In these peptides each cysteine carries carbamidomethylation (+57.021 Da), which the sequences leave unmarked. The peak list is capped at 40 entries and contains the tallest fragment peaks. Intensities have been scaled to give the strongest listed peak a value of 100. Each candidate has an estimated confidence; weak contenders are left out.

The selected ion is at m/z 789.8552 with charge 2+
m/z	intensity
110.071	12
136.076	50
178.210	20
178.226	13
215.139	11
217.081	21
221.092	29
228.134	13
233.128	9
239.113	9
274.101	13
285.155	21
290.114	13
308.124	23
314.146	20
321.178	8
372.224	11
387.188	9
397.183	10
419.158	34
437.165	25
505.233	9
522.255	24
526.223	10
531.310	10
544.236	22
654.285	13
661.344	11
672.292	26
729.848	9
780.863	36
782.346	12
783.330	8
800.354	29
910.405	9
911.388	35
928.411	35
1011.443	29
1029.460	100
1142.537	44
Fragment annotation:
314.146 y3 +HTG
544.236 y5 +ET
672.292 y6 +Q
800.354 y7 +Q
928.411 y8 +Q
1029.460 y9 +T
1142.537 y10 +L
221.092 b2 +YG
308.124 b3 +S
437.165 b4 +E
397.183 y4-H2O
526.223 y5-H2O
654.285 y6-H2O
782.346 y7-H2O
783.330 y7-NH3
910.405 y8-H2O
911.388 y8-NH3
1011.443 y9-H2O
290.114 b3-H2O
419.158 b4-H2O
215.139 LT internal
217.081 SE internal
239.113 TH internal
274.101 GSE internal
387.188 GSEL internal
110.071 H immonium
136.076 Y immonium
Candidate peptides:
1. YGSELTQQQETHTG (secure)
Elemental formula: C65H99N19O27
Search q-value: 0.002
Observed mass: 1577.696 Da
Peptide ends: one end was not made by the enzyme
Order not fixed by the main ion series: Y1-G2, E10-T11, H12-G14

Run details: Experimental condition: run type: standard; material: synthetic tryptic peptide pool. How were the spectra acquired? On Orbitrap Fusion ETD, using HCD. Material: synthetic peptides.